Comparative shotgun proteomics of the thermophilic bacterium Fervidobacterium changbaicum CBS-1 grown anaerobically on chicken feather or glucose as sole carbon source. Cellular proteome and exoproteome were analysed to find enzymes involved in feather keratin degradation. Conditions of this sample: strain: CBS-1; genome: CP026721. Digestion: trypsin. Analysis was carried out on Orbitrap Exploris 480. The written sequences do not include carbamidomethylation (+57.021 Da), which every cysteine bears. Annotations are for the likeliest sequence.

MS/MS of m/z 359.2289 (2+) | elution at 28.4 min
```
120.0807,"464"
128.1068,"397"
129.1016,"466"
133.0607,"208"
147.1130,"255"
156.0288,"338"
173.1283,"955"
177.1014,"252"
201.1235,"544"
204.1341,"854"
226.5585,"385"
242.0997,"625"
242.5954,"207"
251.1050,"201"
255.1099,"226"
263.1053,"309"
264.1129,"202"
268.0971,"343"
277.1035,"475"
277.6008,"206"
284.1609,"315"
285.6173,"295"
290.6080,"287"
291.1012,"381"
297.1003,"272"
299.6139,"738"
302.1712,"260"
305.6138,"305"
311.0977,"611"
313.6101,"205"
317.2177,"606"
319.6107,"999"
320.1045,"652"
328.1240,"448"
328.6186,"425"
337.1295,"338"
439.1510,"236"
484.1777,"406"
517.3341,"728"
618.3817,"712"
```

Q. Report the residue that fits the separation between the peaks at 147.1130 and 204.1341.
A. The residue mass of glycine (G) is 57.0215, which matches the gap of 57.0211.

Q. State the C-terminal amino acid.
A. That is lysine (K).

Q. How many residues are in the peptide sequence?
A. The peptide has 7 residues.

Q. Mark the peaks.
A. {"y1": 147.1130, "y2": 204.1341, "y3": 317.2177, "y5": 517.3341, "y6": 618.3817, "b2": 201.1235, "y1-H2O": 129.1016, "a2": 173.1283, "int(TSL-H2O)": 284.1609, "int(TSL)": 302.1712}

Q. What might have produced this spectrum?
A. VTSLIGK
Estimated probability: 0.98
Other possibilities: none in contention

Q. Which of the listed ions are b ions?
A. b2.

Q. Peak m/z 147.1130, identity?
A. m/z 147.1130 is identified as y1, representing the last residue (K), charge 1+.